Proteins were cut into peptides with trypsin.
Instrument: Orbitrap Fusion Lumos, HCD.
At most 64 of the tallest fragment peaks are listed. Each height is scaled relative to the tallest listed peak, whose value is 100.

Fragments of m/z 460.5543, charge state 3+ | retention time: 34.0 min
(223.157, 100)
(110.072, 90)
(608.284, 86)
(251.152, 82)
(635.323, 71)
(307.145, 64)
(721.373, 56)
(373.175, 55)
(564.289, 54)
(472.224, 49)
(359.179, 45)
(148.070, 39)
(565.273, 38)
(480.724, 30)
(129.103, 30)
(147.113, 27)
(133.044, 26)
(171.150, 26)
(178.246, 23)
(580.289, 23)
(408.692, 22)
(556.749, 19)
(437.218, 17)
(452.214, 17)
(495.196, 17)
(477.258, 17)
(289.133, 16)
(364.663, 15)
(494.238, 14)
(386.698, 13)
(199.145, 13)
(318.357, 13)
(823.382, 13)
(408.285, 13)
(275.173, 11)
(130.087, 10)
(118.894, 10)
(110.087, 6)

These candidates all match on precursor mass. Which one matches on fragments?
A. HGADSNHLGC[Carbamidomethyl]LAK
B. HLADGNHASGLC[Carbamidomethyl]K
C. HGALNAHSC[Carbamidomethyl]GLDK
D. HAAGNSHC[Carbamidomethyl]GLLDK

Best fit: B

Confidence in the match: near certain
Fragment ions: [(223.157, "a2"), (110.072, "imm(H)"), (608.284, "b6"), (251.152, "b2"), (635.323, "y6"), (307.145, "y2"), (373.175, "b7++"), (564.289, "y5"), (472.224, "y9++"), (480.724, "b10++"), (129.103, "y1-H2O"), (147.113, "y1"), (133.044, "imm(C(cam))"), (580.289, "a6"), (408.692, "b8++"), (556.749, "y11-NH3++"), (437.218, "b4"), (452.214, "b9++"), (477.258, "y4"), (289.133, "y2-H2O"), (364.663, "b7-NH3++"), (494.238, "b5"), (386.698, "y7++"), (130.087, "y1-NH3")]